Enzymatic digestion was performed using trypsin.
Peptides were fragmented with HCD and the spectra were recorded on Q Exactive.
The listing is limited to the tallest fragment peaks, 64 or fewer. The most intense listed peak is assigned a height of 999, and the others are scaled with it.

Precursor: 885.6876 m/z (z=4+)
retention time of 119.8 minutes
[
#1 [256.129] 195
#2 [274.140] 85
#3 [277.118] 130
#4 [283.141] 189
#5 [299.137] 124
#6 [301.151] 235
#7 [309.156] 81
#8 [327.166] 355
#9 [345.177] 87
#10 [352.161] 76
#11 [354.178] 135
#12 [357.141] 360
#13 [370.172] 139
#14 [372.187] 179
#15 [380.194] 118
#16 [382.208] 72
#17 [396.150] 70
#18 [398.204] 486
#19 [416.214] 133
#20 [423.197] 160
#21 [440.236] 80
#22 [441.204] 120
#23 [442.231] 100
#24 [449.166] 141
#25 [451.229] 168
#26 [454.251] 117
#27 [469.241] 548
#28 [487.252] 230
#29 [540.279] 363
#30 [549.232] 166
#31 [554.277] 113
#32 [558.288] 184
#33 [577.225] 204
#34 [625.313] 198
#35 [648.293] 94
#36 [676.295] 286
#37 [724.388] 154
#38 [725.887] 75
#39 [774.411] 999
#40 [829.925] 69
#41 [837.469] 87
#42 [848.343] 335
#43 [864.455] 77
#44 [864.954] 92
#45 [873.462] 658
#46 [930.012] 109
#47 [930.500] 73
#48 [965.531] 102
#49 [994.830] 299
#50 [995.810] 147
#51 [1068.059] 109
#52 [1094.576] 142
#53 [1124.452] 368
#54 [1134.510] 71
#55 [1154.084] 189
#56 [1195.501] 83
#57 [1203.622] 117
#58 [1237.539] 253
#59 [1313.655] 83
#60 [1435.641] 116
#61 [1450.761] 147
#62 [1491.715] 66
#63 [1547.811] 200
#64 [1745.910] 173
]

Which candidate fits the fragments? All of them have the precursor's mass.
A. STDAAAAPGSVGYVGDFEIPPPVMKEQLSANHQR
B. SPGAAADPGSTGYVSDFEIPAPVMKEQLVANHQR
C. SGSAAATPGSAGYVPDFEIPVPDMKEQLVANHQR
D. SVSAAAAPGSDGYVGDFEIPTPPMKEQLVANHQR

Answer: D
b and y ions that find a matching peak: 3 for A, 7 for B, 7 for C and 26 for D.

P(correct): 0.99
Fragment assignments:
m/z 256.129: b3-H2O
m/z 274.140: b3
m/z 277.118: FE internal
m/z 301.151: SAAA internal
m/z 327.166: b4-H2O
m/z 345.177: b4
m/z 354.178: y6-NH3 2+
m/z 357.141: PGSD internal
m/z 398.204: b5-H2O
m/z 416.214: b5
m/z 440.236: y3
m/z 449.166: GDFE internal
m/z 454.251: PPMK internal
m/z 469.241: b6-H2O
m/z 487.252: b6
m/z 540.279: b7-H2O
m/z 554.277: y4
m/z 558.288: b7
m/z 577.225: PGSDGY internal
m/z 625.313: y5
m/z 724.388: y6
m/z 725.887: y12 2+
m/z 774.411: y13 2+
m/z 837.469: y7
m/z 864.455: y15-H2O 2+
m/z 864.954: y15-NH3 2+
m/z 873.462: y15 2+
m/z 930.012: y16 2+
m/z 965.531: y8
m/z 994.830: y27 3+
m/z 1068.059: y18 2+
m/z 1094.576: y9
m/z 1134.510: b13
m/z 1154.084: y20 2+
m/z 1203.622: y21 2+
m/z 1313.655: y23 2+
m/z 1450.761: y12
m/z 1491.715: y27 2+
m/z 1547.811: y13
m/z 1745.910: y15